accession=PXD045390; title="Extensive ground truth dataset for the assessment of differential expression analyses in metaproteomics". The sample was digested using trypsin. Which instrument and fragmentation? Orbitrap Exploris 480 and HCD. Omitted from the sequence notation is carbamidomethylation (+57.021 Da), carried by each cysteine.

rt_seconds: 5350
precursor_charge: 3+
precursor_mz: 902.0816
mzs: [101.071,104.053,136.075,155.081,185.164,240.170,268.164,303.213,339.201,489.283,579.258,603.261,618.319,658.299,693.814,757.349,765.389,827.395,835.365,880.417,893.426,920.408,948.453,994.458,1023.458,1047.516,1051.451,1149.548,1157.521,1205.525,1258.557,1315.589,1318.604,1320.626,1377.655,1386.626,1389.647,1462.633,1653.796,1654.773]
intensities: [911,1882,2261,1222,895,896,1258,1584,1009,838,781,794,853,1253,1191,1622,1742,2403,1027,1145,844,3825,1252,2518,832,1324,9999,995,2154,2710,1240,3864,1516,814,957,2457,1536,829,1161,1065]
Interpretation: DLDREQYMPGLAGTYNDFEADRK
Match confidence: 99%
Also possible: none
Explained intensity: 84%; Bonds covered: 14 of 22; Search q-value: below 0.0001; Measured neutral mass: 2703.223 Da
Peak assignments:
| m/z | ion |
|---|---|
| 303.213 | y2 |
| 489.283 | y4 |
| 618.319 | y5 |
| 765.389 | y6 |
| 880.417 | y7 |
| 994.458 | y8 |
| 1157.521 | y9 |
| 579.258 | y9 2+ |
| 1258.557 | y10 |
| 1315.589 | y11 |
| 658.299 | y11 2+ |
| 1386.626 | y12 |
| 693.814 | y12 2+ |
| 1653.796 | y15 |
| 827.395 | y15 2+ |
| 757.349 | b6 |
| 920.408 | b7 |
| 1051.451 | b8 |
| 1205.525 | b10 |
| 603.261 | b10 2+ |
| 1318.604 | b11 |
| 1389.647 | b12 |
| 1023.458 | a8 |
| 155.081 | PG internal |
| 268.164 | PGL internal |
| 339.201 | PGLA internal |
| 101.071 | imm. Q |
| 104.053 | imm. M |
| 136.075 | imm. Y |